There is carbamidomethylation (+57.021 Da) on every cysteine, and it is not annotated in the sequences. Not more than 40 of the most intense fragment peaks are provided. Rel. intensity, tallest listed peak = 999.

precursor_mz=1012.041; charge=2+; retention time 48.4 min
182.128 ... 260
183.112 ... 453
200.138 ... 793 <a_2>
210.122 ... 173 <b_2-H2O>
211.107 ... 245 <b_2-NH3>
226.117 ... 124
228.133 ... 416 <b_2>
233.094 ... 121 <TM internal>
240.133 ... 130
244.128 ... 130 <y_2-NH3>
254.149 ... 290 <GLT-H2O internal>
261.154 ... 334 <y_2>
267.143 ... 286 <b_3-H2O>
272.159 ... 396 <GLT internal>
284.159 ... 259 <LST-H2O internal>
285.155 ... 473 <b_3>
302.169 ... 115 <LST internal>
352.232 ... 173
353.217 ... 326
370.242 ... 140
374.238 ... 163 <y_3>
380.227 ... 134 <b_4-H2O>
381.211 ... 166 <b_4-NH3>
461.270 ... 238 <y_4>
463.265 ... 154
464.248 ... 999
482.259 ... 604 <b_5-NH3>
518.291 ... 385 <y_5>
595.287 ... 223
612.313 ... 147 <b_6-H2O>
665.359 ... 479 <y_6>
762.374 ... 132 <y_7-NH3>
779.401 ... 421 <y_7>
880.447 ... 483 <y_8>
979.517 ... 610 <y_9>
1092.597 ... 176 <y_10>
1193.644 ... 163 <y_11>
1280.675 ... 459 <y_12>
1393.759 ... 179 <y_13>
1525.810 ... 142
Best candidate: QVGLTMLSTIVTNFGSLNK - almost certain, 99%
Modified residues: none | Formula: C89H151N23O28S | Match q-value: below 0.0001 | Protein: Endoribonuclease L-PSP (Fjoh_0668, A5FM61) | Observed mass: 2022.067 Da

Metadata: Biological source: Flavobacterium johnsoniae UW101. Recorded for this sample: strain: UW101; material: soluble fraction; extract: SDS-PAGE gel bands, trypsin digest. enzyme=trypsin. Instrument: Orbitrap Fusion Lumos.